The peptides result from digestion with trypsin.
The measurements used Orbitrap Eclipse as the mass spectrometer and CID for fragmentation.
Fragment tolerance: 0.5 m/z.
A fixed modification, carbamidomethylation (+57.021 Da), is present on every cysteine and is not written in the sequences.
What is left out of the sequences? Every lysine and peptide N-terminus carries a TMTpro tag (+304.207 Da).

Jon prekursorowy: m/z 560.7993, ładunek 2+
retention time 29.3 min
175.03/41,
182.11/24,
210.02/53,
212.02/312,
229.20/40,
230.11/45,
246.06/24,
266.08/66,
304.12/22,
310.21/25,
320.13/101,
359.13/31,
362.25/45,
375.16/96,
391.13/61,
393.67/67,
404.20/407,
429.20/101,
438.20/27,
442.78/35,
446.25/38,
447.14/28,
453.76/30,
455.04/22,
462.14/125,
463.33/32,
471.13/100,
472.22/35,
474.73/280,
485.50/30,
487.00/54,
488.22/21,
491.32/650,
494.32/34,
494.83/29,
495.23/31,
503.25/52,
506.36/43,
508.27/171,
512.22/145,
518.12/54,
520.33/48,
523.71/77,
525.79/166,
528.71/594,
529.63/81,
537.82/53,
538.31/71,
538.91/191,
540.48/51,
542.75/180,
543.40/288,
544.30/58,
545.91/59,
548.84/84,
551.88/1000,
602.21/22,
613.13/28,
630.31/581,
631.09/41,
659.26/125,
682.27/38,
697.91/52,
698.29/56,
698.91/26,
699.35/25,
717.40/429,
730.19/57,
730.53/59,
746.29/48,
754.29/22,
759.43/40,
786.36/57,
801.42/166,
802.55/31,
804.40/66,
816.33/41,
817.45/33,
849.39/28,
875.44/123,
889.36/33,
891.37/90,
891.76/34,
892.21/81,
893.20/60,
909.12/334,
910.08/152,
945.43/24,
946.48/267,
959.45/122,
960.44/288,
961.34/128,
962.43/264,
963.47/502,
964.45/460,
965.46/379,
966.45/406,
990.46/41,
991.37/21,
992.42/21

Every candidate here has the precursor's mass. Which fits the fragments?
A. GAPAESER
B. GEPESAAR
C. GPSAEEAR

Candidate B, GEPESAAR. How many b and y ions match? 9 for A, 11 for B and 9 for C.

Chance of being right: 0.99
Matched peaks: y1 (175.03), y2 (246.06), b1 (362.25), y4 (404.20), b2 (491.32), prec-H2O^2+ (551.88), y6 (630.31), b4 (717.40), y7 (759.43), b5-H2O (786.36), b5 (804.40), b6 (875.44), b7 (946.48)